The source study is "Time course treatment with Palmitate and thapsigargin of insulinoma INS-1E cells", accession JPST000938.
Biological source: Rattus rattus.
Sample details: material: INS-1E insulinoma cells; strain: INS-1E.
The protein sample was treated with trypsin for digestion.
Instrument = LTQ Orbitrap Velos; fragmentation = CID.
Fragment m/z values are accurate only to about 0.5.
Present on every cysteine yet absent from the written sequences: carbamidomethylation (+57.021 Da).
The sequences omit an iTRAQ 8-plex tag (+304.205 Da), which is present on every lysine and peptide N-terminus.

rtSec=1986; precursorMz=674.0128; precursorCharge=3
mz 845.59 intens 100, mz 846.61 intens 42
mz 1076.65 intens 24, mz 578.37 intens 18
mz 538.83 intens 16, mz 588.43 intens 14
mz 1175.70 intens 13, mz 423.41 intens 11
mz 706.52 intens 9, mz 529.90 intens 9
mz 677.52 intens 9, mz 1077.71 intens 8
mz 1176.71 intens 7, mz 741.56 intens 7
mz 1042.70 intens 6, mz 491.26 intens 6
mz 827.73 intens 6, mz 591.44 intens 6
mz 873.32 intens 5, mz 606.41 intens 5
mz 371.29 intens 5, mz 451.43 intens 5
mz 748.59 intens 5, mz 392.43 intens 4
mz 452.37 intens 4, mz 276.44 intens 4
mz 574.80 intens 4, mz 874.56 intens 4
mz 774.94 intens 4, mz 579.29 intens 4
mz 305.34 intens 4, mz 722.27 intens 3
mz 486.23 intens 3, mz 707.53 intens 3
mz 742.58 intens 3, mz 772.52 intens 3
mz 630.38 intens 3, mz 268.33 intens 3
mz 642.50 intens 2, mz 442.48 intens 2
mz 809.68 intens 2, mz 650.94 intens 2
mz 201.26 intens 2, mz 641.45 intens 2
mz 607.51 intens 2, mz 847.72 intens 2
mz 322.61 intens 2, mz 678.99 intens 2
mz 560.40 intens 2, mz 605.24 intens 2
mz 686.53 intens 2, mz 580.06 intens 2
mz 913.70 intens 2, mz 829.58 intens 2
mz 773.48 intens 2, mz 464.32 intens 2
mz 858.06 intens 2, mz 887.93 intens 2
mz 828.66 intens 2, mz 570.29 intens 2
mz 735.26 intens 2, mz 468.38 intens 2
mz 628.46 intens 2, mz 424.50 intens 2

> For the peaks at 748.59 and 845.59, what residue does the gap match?
A gap of 97.00 fits proline (P), residue mass 97.05.

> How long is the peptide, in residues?
Peptide length = 17 residues.

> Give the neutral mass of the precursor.
2019.017 Da, i.e. (m/z − 1.00728) × 3.

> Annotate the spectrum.
276.44 y2 | 491.26 y4 | 578.37 y5 | 677.52 y6 | 748.59 y7 | 845.59 y8 | 423.41 y8++ | 392.43 b1 | 591.44 b3 | 706.52 b4 | 1076.65 b8 | 538.83 b8++ | 1175.70 b9 | 588.43 b9++ | 560.40 y5-H2O | 529.90 b8-H2O++ | 579.29 y5 isotope | 707.53 b4 isotope | 846.61 y8 isotope | 1077.71 b8 isotope | 1176.71 b9 isotope

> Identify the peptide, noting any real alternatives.
* SAQDPASDVPAVSQSTR [99%]

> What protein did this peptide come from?
Adenomatous polyposis coli protein (Apc, P70478, Rattus norvegicus), residues 1312 to 1328.

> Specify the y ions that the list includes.
y2, y4, y5, y6, y7 and y8.

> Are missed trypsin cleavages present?
Missed sites: 0.